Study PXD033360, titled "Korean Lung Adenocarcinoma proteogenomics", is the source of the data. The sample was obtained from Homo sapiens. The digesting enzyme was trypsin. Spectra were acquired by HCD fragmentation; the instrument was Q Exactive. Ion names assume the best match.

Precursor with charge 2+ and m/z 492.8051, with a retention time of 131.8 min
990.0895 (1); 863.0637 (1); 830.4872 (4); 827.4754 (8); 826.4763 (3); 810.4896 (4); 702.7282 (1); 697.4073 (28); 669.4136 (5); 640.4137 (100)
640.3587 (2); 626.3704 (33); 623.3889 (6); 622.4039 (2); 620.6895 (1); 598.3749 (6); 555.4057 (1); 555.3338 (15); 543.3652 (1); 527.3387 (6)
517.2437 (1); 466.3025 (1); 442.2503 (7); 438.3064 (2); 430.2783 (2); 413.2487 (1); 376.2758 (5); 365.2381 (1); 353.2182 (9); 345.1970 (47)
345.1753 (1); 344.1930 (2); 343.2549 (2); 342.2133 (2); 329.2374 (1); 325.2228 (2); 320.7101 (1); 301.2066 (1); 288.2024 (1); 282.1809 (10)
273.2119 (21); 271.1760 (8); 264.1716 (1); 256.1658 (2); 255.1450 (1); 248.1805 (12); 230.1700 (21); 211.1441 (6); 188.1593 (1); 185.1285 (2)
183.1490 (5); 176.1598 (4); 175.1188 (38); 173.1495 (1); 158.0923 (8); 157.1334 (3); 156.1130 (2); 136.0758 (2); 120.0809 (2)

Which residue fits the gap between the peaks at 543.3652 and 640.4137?
Here the gap is 97.0485, a match for proline (P) with its residue mass of 97.0528.

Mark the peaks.
mz,ion
640.4137,y6
345.1970,b1
175.1188,y1
626.3704,b4
697.4073,b5
230.1700,cleaved tag
555.3338,b3
282.1809,internal PLA
353.2182,internal PLAA
271.1760,y2-17
158.0923,y1-17
442.2503,b2
598.3749,a4
623.3889,y6-17
527.3387,a3
211.1441,internal PL
183.1490,internal PL-28
669.4136,a5
810.4896,b6
157.1334,internal LA-28
185.1285,internal LA
430.2783,y4
342.2133,y3-17
256.1658,internal LAA
413.2487,y4-17
288.2024,y2
543.3652,y5
466.3025,internal PLAAL
320.7101,y6(2+)

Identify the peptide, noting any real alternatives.
1. [+229.1629]-DPLAALR, high

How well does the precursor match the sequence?
The calculated m/z is 492.8056, so the error is -1.0 ppm.